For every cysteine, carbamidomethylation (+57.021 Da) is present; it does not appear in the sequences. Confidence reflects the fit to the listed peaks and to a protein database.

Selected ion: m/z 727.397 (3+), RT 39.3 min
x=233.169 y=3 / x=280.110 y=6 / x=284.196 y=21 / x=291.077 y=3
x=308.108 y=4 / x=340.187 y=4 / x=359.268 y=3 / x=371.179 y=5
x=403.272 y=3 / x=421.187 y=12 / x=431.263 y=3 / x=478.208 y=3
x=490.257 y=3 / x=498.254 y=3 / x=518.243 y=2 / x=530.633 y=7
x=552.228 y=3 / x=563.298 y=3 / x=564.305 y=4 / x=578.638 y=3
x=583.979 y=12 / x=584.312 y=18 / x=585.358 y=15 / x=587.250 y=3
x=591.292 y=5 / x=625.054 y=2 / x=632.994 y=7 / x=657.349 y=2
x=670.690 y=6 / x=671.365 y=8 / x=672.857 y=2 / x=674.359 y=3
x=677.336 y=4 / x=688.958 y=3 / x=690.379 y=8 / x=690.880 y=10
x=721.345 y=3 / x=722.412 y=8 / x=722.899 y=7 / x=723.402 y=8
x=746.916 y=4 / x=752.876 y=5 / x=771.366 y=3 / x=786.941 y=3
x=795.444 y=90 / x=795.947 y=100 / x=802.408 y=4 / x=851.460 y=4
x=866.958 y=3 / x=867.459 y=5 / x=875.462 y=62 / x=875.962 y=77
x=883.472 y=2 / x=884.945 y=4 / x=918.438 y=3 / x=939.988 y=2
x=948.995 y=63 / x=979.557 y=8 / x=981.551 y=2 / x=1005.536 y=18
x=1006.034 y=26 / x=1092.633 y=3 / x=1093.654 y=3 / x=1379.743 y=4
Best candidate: GIIFCPISEAIKEHPELVK
How sure: 99%
PTMs: only the fixed ones; Formula: C100H162N24O28S; Calculated mass: 2179.1711 Da; Explained intensity: 80%; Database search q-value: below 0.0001; Protein match: Cysteine desulfurase activator complex subunit SufB (sufB, A0A1G5BKD4); Neutral mass: 2179.169 Da; Stretches of unproven order: G1-I2, S8-A10, P15-E16, L17-K19
Annotation:
b3 284.196
int. PEL 340.187
y3 359.268
int. IFC 421.187
b4 431.263
int. PISEA 498.254
int. IFCP 518.243
a5 563.298
y5 585.358
b5 591.292
y16+++ 632.994
y17+++ 670.690
y12++ 690.379
y12++ 13C 690.880
y6 722.412
y13++ 746.916
y14-NH3++ 786.941
y14++ 795.444
y14++ 13C 795.947
y7 851.460
y15-NH3++ 866.958
y15-NH3++ 13C 867.459
y15++ 875.462
y15++ 13C 875.962
y16-H2O++ 939.988
y16++ 948.995
y8 979.557
y17++ 1005.536
y17++ 13C 1006.034
y9 1092.633
y12 1379.743

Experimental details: In terms of species, the sample is from Flavobacterium sp. F52. Recorded for this sample: strain: DSM2064 (UW101); material: whole cells; medium: minimal A medium with glucose. The enzyme used for digestion was trypsin. Data were collected on Orbitrap Fusion.